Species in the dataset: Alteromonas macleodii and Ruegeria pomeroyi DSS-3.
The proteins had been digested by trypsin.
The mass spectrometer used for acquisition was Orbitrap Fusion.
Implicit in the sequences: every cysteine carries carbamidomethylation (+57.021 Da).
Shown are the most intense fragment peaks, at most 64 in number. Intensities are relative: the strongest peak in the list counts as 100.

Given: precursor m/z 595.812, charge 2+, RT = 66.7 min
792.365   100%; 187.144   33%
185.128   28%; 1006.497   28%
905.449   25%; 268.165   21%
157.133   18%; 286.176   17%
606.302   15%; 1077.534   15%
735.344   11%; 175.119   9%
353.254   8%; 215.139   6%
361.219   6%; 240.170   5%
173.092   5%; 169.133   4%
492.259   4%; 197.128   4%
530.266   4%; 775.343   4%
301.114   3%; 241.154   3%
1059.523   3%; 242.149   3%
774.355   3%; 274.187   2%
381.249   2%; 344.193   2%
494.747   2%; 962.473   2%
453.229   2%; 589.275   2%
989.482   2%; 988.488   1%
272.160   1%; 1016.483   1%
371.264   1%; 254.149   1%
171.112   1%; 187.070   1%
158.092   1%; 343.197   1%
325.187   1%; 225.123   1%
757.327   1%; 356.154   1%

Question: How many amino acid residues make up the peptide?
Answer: Residues: 11.

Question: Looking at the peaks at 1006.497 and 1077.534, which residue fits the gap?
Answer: The distance between the peaks is 71.037, which fits the residue mass of alanine (A), 71.037.

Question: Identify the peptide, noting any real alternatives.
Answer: IATIGENMSVR
Match confidence: confident, 99%

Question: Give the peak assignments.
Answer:
a2	157.133
y1-NH3	158.092
internal IG	171.112
internal AT	173.092
y1	175.119
b2	185.128
internal GE	187.070
internal TI-CO	187.144
internal TI-H2O	197.128
internal TI	215.139
internal TIG-H2O	254.149
b3-H2O	268.165
internal TIG	272.160
y2	274.187
b3	286.176
internal GEN	301.114
internal ATIG	343.197
y3-NH3	344.193
y3	361.219
b4-H2O	381.249
y8++	453.229
y4	492.259
y9-H2O++	494.747
y10-H2O++	530.266
y5-NH3	589.275
y5	606.302
y6	735.344
y7-H2O	774.355
y7-NH3	775.343
y7	792.365
y8	905.449
y9-H2O	988.488
y9	1006.497
y10-H2O	1059.523
y10	1077.534

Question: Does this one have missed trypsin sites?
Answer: It has none.

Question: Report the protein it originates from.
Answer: Elongation factor Ts (tsf, Q5LRZ5, Ruegeria pomeroyi), residues 126 to 136.